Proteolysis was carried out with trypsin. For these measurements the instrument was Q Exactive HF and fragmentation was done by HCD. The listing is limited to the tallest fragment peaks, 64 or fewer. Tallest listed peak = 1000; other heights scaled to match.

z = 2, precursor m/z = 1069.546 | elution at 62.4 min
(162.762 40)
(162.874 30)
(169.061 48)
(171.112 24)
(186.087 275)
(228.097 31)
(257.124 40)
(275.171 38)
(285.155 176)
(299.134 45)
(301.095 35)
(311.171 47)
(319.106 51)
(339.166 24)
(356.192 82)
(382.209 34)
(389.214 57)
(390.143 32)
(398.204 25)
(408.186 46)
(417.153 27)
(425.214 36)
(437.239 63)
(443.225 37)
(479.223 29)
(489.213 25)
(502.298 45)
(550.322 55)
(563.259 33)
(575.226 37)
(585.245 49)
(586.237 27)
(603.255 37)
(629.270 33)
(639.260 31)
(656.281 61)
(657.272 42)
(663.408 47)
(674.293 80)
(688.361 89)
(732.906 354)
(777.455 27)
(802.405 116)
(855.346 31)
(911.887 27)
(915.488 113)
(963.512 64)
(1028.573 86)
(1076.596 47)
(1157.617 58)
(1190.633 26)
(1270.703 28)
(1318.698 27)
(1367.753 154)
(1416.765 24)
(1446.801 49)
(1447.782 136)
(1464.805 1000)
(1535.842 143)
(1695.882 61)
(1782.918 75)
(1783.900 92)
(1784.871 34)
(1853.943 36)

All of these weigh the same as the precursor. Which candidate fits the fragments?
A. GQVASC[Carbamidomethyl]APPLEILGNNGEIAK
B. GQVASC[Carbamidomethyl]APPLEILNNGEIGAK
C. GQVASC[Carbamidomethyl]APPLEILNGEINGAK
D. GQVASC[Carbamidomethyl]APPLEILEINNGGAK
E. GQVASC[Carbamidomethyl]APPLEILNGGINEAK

Chosen: C (GQVASC[Carbamidomethyl]APPLEILNGEINGAK). b and y ion matches: 18 for A, 20 for B, 22 for C, 19 for D and 19 for E.

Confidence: 99%
Marked peaks:
1464.805 → y14
732.906 → y14²⁺
186.087 → b2
285.155 → b3
1367.753 → y13
1535.842 → y15
1447.782 → y14-NH3
802.405 → y8
915.488 → y9
688.361 → y7
1028.573 → y10
356.192 → b4
674.293 → b7
1782.918 → y17
437.239 → int(PPLE)
1695.882 → y16
656.281 → b7-H2O
1157.617 → y11
389.214 → y4
550.322 → int(PPLEI)
319.106 → int(ASC[Carbamidomethyl])
585.245 → b6-H2O
1446.801 → y14-H2O
169.061 → b2-NH3
663.408 → int(PPLEIL)
502.298 → y5
657.272 → b7-NH3
275.171 → y3
443.225 → b5
603.255 → b6
1853.943 → y18
425.214 → b5-H2O
301.095 → int(ASC[Carbamidomethyl]-H2O)
390.143 → int(ASC[Carbamidomethyl]A)
1270.703 → y12
339.166 → b4-NH3
171.112 → int(VA)